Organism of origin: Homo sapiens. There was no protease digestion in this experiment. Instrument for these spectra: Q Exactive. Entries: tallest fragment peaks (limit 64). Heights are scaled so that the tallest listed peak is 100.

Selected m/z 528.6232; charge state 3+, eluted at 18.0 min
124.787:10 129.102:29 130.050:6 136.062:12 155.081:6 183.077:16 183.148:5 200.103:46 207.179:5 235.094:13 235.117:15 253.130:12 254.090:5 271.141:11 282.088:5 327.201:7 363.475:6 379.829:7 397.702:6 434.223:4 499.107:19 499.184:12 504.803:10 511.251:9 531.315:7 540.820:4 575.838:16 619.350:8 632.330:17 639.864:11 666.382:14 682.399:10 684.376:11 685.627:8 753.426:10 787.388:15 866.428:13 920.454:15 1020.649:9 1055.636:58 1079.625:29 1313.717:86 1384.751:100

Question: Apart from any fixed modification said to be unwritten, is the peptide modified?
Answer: Nope.

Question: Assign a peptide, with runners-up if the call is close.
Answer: {"AQAPKRTQAPTKASE": "near certain, 99%"}

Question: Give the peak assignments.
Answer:
130.050 y1-H2O
183.077 b2-NH3
200.103 b2
235.094 y2
253.130 b3-H2O
271.141 b3
327.201 int PTK
434.223 y4
632.330 y6
639.864 b12 2+
666.382 b13-H2O 2+
682.399 int PKRTQA
684.376 y13-NH3 2+
753.426 b7
1313.717 y12
1384.751 y13